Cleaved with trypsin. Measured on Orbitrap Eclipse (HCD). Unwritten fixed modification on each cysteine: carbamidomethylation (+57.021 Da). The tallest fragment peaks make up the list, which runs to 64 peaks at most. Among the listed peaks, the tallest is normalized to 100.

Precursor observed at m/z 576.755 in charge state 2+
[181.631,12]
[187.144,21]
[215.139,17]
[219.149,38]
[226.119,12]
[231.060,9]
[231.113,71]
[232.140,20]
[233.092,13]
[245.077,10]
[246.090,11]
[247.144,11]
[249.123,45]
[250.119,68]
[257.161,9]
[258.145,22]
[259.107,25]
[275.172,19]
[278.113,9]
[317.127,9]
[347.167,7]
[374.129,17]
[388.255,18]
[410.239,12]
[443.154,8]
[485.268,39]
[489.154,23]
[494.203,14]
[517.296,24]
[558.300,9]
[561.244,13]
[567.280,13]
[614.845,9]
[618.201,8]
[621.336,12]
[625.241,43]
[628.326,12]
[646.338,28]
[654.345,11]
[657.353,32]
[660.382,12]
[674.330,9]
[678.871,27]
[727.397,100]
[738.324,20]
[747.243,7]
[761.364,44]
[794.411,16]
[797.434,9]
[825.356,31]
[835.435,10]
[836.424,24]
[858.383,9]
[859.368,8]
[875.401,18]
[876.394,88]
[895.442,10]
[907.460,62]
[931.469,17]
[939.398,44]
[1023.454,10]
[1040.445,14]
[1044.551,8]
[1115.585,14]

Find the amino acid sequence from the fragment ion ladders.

The precursor appears at m/z 576.755 with charge 2+; its neutral mass is 1151.495 Da.

y ions read from the C-terminal end; the starting point is water plus a proton (19.018):
y2 275.172: +256.154 = a gap that could be K + Q
y3 388.255: +113.083 = L/I
y4 517.296: +129.041 = E
y5 646.338: +129.042 = E
y6 761.364: +115.026 = D
y7 876.394: +115.030 = D
y8 1023.454: +147.060 = F
Delta (MH+ - last y): 129.05 = E

Putting the steps together: EFDDEEL{256.154}. This is not a full sequence. Mass does not tell L from I, so L stands for either.

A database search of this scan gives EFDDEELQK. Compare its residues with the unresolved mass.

- QK: calculated 256.154, observed 256.154
Whole peptide: calculated 1151.498 Da, measured 1151.495.

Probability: 99%
Interpreted peaks:
  275.172 y2
  388.255 y3
  517.296 y4
  646.338 y5
  761.364 y6
  876.394 y7
  1023.454 y8
  257.161 y2-H2O
  258.145 y2-NH3
  628.326 y5-H2O
  858.383 y7-H2O
  859.368 y7-NH3
  259.107 b2-H2O
  374.129 b3-H2O
  489.154 b4-H2O
  618.201 b5-H2O
  747.243 b6-H2O
  249.123 a2